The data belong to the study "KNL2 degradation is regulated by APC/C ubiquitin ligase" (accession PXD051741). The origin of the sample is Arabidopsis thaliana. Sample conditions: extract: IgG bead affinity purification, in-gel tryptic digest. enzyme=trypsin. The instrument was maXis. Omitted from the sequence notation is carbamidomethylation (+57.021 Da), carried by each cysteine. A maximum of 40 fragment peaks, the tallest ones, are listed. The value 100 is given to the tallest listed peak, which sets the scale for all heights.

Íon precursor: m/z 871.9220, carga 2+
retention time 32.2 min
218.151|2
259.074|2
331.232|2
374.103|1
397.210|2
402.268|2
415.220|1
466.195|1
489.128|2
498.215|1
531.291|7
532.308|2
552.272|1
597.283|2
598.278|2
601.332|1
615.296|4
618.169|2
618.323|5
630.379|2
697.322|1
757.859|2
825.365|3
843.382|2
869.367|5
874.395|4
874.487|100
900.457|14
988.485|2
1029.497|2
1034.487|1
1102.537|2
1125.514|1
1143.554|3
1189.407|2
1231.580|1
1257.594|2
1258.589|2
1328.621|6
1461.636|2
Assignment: EVSVANNEPGQSPWTK (prob. 99%)
Mods: none
Precursor mass error: +1.3 ppm
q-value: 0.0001
Measured neutral mass: 1741.829 Da
Ion assignments:
900.457  y8+
531.291  y4+
1328.621  y12+
618.323  y5+
825.365  b8-H2O+
397.210  b4-H2O+
1258.589  y11+ 13C
1257.594  y11+
1029.497  y9+
757.859  y14++
843.382  b8+
415.220  b4+
1125.514  b11+